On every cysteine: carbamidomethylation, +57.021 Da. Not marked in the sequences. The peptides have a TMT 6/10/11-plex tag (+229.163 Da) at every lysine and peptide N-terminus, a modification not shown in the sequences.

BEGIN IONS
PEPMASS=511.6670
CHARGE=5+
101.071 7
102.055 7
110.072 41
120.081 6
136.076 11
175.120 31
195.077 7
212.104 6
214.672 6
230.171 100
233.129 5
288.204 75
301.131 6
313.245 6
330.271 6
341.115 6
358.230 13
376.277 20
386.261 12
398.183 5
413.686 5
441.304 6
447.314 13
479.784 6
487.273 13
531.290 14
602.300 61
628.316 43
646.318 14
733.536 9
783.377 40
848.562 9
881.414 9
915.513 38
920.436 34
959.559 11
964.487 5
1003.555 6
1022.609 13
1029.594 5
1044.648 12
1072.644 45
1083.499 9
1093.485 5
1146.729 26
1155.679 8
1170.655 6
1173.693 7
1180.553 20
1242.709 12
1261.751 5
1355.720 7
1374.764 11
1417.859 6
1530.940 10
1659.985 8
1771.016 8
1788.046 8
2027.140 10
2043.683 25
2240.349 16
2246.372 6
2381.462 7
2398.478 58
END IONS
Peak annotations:
m/z 101.071: Imm-Q
m/z 102.055: Imm-E
m/z 110.072: Imm-H
m/z 136.076: Imm-Y
m/z 175.120: y1+
m/z 230.171: tag ion
m/z 358.230: b1+
m/z 398.183: int(PYH)
m/z 487.273: b2+
m/z 531.290: y4+
m/z 602.300: b3+
m/z 646.318: y5+
m/z 783.377: y6+
m/z 920.436: y7+
m/z 1044.648: a5+
m/z 1072.644: b5+
m/z 1083.499: y8+
m/z 1155.679: b6-H2O+
m/z 1173.693: b6+
m/z 1180.553: y9+
m/z 1242.709: b7-H2O+
m/z 1374.764: b8+
Putative peptide: QEDIKTSNPYHHDQLDR (confidence 98%)
Formula: C104[13C]8H174N30[15N]2O36; Calculated monoisotopic mass: 2553.2978 Da; Precursor mass error: +0.3 ppm; Explained intensity: 48%; From protein: Cyclin-dependent kinase 8 (CDK8, P49336); Residues: 238-254; Protein's organism: Homo sapiens; Observed mass: 2553.299 Da; Stretches of unproven order: I4-K5, S7-N8, Q14-D16

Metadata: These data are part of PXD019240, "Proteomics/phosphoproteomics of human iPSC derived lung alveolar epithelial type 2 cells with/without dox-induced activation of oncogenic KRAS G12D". The sample derives from Homo sapiens. Sample details: strain: iPSC line with NKX2-1 GFP and SFTPC tdTomato reporters; material: iPSC-derived alveolar epithelial type 2 cells; genotype: doxycycline-inducible KRAS G12D in AAVS1; extract: whole proteome; tmt mix: doxycycline vs vehicle. Enzyme used for proteolysis: trypsin. Analysis was carried out on Q Exactive HF-X. Charge deconvolution was applied to those fragments whose charge was readable.